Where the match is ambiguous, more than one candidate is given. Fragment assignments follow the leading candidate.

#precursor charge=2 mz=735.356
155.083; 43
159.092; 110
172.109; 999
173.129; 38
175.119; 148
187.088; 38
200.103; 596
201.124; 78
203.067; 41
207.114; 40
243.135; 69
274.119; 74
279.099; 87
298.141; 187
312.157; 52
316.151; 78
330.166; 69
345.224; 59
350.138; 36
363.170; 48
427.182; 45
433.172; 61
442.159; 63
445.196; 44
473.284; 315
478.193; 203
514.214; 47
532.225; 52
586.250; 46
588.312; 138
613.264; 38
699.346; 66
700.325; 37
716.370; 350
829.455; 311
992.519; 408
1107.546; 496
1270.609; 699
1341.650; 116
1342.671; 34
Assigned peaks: 175.119 y1 +R | 345.224 y3 +GL | 473.284 y4 +Q | 588.312 y5 +D | 716.370 y6 +Q | 829.455 y7 +I | 992.519 y8 +Y | 1107.546 y9 +D | 1270.609 y10 +Y | 1341.650 y11 +A | 200.103 b2 +[Carbamidomethyl]-AA | 363.170 b3 +Y | 478.193 b4 +D | 699.346 y6-NH3 | 172.109 a2 | 279.099 internal-YD | 350.138 internal-AYD | 442.159 internal-YDY
Proposed peptide: [Carbamidomethyl]-AAYDYIQDQGLR (probable, 85%)
Modifications: carbamidomethylation on the N-terminus
Molecular formula: C64H96N18O22
Calculated monoisotopic mass: 1468.6947 Da
Bonds covered: 10 of 11
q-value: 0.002
Precursor neutral mass: 1468.697 Da
Order taken from the database: G10-L11

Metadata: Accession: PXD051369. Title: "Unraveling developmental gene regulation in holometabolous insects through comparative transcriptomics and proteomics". Taxonomy: Bombyx mori. The sample: material: whole animal; time: pupa, day 3 post-pupation; stage: pupa. The digestion used trypsin. Instrument: Orbitrap Exploris 480; fragmentation: HCD.